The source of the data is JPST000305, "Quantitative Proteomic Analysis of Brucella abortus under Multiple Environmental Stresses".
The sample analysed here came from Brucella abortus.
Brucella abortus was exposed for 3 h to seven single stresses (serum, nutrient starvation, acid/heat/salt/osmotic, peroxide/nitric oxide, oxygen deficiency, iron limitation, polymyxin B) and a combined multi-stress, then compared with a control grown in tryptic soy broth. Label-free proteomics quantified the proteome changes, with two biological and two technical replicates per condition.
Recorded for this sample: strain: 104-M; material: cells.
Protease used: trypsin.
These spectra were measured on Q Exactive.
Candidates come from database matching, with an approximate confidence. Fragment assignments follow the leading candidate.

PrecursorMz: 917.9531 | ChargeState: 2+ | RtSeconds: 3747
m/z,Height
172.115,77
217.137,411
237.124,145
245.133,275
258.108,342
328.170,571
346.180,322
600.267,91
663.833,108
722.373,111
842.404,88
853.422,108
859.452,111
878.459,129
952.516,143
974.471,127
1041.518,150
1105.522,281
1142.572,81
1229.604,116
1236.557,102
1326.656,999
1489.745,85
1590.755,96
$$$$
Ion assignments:
m/z 722.373: y6+
m/z 878.459: y8+ +GV
m/z 1041.518: y9+ +Y
m/z 1142.572: y10+ +T
m/z 1229.604: y11+ +S
m/z 1326.656: y12+ +P
m/z 663.833: y12++
m/z 1590.755: y14+ +TY
m/z 245.133: b2+ +MI
m/z 346.180: b3+ +T
m/z 328.170: b3-H2O+
m/z 217.137: a2+
Potential peptides:
* MITYPSTYGVFEEGIK (prob. 99%)
Formula: C85H127N17O26S
Theoretical neutral mass: 1833.8859 Da
Intensity explained: 66%
Organism: Brucella abortus
Measured neutral mass: 1833.892 Da
Termini: one end was not made by the enzyme